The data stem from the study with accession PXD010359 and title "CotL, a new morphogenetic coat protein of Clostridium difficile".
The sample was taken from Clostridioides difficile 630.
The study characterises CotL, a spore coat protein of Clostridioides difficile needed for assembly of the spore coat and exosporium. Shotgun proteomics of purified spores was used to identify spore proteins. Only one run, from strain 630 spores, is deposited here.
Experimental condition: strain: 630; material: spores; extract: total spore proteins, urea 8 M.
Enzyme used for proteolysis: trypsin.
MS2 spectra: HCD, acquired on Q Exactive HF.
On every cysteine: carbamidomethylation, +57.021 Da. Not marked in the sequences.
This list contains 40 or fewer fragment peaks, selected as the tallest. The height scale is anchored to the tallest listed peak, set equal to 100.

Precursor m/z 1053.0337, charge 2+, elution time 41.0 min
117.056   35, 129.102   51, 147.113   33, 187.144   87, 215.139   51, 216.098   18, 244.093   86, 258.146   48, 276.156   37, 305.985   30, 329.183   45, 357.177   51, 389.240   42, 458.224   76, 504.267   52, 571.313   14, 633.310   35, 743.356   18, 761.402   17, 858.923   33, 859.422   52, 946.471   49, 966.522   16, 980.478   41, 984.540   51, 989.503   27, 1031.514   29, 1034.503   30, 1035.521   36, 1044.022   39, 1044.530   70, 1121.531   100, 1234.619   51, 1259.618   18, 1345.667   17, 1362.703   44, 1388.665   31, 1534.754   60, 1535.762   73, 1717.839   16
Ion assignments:
147.113  y1
276.156  y2
389.240  y3
504.267  y4
633.310  y5
761.402  y6
1034.503  y9
1121.531  y10
1234.619  y11
1362.703  y12
1534.754  y14
215.139  b2
329.183  b3
458.224  b4
571.313  b5
743.356  b7
984.540  b9
858.923  b16++
129.102  y1-H2O
258.146  y2-H2O
966.522  b9-H2O
187.144  a2
1044.022  p-H2O++
1044.530  p-NH3++
216.098  NE-CO internal
244.093  NE internal
357.177  LNE internal
859.422  b16++ isotope
1535.762  y14 isotope
ID: TLNELGDKISSGEKEDIEK
Probability correct: 0.99
Molecular formula: C88H149N23O36 | Monoisotopic mass: 2104.0536 Da | Backbone bonds with an ion: 14 of 18 | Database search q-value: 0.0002 | Protein: Chaperone protein DnaK (dnaK, Q182E8) | Taxon: Clostridioides difficile | Measured neutral mass: 2104.053 Da | Stretches of unproven order: T1-L2, G6-D7, S11-E13